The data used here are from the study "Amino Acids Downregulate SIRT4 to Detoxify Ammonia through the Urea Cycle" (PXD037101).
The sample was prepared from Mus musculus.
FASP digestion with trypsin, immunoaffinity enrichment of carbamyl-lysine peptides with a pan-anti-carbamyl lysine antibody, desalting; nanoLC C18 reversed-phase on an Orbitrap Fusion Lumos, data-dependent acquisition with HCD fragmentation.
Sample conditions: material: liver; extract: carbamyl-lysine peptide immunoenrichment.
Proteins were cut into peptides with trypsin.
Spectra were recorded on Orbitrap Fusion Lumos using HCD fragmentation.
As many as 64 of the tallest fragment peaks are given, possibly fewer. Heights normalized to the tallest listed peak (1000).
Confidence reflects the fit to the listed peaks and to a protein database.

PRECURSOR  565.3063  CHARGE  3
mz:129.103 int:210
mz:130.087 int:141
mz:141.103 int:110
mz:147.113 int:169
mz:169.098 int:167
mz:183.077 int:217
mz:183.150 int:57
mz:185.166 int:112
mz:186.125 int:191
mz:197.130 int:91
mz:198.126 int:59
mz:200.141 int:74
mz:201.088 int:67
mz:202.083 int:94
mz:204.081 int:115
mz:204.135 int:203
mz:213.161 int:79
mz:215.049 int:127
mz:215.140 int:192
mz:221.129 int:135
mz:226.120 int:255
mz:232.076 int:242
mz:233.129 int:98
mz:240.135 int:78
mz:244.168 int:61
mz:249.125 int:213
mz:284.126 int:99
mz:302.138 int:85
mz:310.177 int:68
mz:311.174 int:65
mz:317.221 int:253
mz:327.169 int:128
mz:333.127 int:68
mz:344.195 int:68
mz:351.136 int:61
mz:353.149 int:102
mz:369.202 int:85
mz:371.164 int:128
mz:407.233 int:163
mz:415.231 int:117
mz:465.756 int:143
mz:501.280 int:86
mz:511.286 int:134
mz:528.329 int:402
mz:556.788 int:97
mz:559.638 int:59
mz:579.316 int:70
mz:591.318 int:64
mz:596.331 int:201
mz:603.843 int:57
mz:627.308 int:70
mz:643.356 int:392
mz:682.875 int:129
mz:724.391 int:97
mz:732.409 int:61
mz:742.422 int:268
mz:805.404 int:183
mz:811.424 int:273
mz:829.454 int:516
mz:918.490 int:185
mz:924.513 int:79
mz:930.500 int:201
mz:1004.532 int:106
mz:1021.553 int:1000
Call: ELQHHVK(+57.02)SVTAPYK
Conf.: long shot
Observed mass: 1692.897 Da
Peak identities:
y1-H2O: 129.103
y1-NH3: 130.087
y1: 147.113
a2: 215.140
y2: 310.177
y3: 407.233
parent-NH3 3+: 559.638
y5: 579.316
b5-H2O: 627.308